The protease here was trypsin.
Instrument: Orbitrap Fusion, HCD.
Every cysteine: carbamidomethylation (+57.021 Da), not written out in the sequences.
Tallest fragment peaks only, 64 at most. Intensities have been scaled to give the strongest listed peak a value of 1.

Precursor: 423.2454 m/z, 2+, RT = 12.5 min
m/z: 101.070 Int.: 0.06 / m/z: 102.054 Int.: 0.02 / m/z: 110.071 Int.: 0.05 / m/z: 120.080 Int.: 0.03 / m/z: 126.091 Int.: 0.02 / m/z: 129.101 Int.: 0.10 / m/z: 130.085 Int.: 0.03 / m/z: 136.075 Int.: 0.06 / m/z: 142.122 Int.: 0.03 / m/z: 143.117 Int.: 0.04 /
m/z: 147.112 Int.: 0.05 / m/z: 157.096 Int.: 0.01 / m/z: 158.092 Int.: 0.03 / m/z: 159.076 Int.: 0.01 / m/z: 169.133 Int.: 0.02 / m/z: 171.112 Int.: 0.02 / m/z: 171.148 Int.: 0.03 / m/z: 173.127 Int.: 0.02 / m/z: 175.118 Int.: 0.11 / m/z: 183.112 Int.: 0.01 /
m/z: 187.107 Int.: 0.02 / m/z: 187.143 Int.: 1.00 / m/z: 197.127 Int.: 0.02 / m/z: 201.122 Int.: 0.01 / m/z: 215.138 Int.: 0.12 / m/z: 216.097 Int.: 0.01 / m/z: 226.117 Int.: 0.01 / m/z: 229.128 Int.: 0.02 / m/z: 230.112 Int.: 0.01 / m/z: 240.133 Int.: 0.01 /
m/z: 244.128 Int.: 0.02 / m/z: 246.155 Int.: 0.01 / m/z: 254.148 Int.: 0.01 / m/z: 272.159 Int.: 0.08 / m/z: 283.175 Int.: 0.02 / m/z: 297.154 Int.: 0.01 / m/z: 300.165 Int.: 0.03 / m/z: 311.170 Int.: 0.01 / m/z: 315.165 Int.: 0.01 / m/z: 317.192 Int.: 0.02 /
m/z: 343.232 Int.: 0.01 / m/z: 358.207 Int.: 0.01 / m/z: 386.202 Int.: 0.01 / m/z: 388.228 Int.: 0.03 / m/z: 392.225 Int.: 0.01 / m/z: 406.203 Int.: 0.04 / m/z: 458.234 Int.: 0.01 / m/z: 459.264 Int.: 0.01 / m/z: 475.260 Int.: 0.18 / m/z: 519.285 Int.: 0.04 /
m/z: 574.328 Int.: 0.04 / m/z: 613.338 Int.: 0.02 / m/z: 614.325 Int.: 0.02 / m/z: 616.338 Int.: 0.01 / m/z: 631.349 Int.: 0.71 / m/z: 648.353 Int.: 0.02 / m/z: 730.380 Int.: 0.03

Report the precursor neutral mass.
844.476 Da, i.e. (m/z − 1.00728) × 2.

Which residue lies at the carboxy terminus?
Arginine (R).

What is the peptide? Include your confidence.
TIGVSAAAR (secure)

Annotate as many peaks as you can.
int(GV-CO) 129.101, int(IG-CO) 143.117, int(GV) 157.096, y1-NH3 158.092, int(SA) 159.076, int(IG) 171.112, y1 175.118, int(VS) 187.107, a2 187.143, b2-H2O 197.127, b2 215.138, int(GVS-H2O) 226.117, y2-NH3 229.128, int(SAA) 230.112, int(GVS) 244.128, y2 246.155, b3-H2O 254.148, b3 272.159, y3-NH3 300.165, int(GVSA) 315.165, y3 317.192, y4 388.228, y5-NH3 458.234, y5 475.260, y6 574.328, y7-H2O 613.338, y7-NH3 614.325, y7 631.349

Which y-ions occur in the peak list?
y1, y2, y3, y4, y5, y6 and y7.

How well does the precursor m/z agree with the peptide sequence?
The calculated value is m/z 423.2456, and the resulting error is -0.5 ppm.

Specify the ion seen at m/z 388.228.
m/z 388.228, ion y4, the last 4 residues (AAAR), charge 1+.

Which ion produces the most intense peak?
The ion at m/z 187.143 is a2, corresponding to the first 2 residues (TI), charge 1+, minus CO.